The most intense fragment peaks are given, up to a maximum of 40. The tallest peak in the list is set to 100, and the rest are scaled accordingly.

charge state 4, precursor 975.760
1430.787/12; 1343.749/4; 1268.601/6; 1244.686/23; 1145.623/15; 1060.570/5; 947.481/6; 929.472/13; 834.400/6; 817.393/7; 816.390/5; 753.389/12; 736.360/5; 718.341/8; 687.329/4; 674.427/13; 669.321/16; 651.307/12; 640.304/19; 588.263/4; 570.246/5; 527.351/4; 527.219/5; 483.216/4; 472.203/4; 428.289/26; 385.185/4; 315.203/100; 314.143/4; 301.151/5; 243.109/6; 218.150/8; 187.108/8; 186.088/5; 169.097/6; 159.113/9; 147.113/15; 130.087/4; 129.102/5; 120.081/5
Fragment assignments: y1 (147.113) | y2 (218.150) | y3 (315.203) | y4 (428.289) | y5 (527.351) | y6 (674.427) | y10 (1145.623) | y11 (1244.686) | y12 (1343.749) | y13 (1430.787) | b2 (187.108) | b3 (301.151) | b6 (588.263) | b7 (687.329) | b8 (834.400) | b9 (947.481) | b10 (1060.570) | y1-18 (129.102) | y1-17 (130.087) | b2-18 (169.097) | b6-18 (570.246) | b7-18 (669.321) | b8-18 (816.390) | b9-18 (929.472) | a2 (159.113) | int. NA (186.088) | int. NQ (243.109) | int. ANQ (314.143) | int. AANQ (385.185) | int. VDEQ (472.203) | int. PNNSN (527.219) | int. PNNSNI (640.304) | imm F (120.081)
Ranking:
1. SVNADTVFILPNNSNIIMAANQAASVVDEQVFVIPAK (fairly high, 90%)
Mods: none | Chemical formula: C173H279N45O55S | Calculated monoisotopic mass: 3899.0139 Da | Intensity explained: 88% | Cleavages seen: 17 of 36 | Species: Bacillus subtilis | Observed mass: 3899.011 Da

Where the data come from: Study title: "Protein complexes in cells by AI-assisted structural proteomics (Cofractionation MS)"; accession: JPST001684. Organism(s): Bacillus subtilis subsp. subtilis str. 168. The digestion used trypsin. Measured on Q Exactive.